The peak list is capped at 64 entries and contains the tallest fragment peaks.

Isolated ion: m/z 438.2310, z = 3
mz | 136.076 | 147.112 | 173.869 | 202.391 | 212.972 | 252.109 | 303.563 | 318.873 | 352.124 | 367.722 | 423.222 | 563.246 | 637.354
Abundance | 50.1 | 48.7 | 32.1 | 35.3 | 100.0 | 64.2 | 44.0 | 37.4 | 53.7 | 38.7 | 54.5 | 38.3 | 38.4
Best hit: LGYNDITIFEK
Confidence in the match: high, 90%
Runners-up: none
Theoretical neutral mass: 1311.6711 Da | Error: +0.1 ppm | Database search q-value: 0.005 | Protein's organism: Bos taurus
Fragment annotation:
136.08: imm. Y
147.11: y1
423.22: y3
563.25: b5
637.35: y5

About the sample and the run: The sample derives from Bos taurus. Peptides were generated by digestion with trypsin. What were the spectra measured on? Q Exactive HF.